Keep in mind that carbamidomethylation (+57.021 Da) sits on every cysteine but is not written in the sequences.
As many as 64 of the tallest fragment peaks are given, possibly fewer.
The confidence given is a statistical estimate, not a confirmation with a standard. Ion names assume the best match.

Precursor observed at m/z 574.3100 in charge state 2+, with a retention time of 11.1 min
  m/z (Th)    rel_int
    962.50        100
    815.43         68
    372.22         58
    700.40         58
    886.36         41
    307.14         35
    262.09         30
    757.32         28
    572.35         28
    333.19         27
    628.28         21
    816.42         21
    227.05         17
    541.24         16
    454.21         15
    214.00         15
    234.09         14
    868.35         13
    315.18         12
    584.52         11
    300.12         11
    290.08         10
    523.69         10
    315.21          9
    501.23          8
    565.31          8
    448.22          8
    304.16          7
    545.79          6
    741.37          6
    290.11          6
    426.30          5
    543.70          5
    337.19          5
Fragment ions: y3 +PAK (315.21); y4 +G (372.22); y5 +K[Lactyl] (572.35); y7 +GA (700.40); y8 +D (815.43); y9 +F (962.50); b3 +GKF (333.19); b4 +D (448.22); precursor-H2O^2+ (565.31)
Sequence: GKFDGAK[Lactyl]GPAK
Conf.: moderate, 75%
Close rivals: another sequence or form, very weak, 25%
Measured neutral mass: 1146.605 Da

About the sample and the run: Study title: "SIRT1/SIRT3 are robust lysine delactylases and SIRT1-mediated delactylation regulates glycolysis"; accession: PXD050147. Sample origin: Homo sapiens. The sample: strain: HepG2; material: cells; health: hepatoblastoma; genotype: SIRT1 knockout; extract: lysine lactylation peptide enrichment (pan anti-Kla). The peptides result from digestion with trypsin. Acquired on Q Exactive HF with HCD.